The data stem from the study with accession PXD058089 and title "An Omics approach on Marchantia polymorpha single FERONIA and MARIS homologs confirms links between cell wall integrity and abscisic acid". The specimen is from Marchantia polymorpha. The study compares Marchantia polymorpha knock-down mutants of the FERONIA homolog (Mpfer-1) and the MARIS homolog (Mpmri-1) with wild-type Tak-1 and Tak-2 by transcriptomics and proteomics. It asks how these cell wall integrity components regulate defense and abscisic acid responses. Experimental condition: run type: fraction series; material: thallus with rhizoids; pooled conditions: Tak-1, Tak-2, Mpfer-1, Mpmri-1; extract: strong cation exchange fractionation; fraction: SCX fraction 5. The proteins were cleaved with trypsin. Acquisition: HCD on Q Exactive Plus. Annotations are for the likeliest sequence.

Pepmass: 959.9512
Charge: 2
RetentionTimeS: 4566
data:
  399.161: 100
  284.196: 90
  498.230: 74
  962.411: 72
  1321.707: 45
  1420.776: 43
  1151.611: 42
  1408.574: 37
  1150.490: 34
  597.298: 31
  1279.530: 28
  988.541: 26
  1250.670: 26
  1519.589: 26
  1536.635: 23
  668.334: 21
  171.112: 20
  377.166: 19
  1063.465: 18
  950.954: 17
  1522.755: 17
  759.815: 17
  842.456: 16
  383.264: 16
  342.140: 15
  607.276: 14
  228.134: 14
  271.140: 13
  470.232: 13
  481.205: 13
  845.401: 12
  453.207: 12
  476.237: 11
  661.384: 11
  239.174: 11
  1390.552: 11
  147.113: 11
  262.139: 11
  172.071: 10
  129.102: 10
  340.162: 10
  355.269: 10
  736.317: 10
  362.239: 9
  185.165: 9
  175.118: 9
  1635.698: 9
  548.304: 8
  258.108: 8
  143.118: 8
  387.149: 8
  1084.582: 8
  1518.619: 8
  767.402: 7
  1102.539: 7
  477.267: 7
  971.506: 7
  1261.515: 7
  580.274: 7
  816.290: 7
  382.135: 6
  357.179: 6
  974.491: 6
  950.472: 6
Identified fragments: 147.11 [y1], 262.14 [y2], 377.17 [y3], 476.24 [y4], 607.28 [y5], 736.32 [y6], 962.41 [y8], 1063.47 [y9], 1150.49 [y10], 1279.53 [y11], 1408.57 [y12], 1536.64 [y13], 1635.70 [y14], 171.11 [b2], 284.20 [b3], 383.26 [b4], 129.10 [y1-H2O], 1261.52 [y11-H2O], 1390.55 [y12-H2O], 1518.62 [y13-H2O], 759.82 [y13-H2O 2+], 143.12 [a2], 355.27 [a4], 228.13 [internal VQ], 258.11 [internal QE], 387.15 [internal QEE]
Matches: {"GLLVQEESTPEEMVDDK": "confident"}
Modifications: none
Mass error: +0.1 ppm
Residues whose order the peaks leave open: G1-L2, P10-E11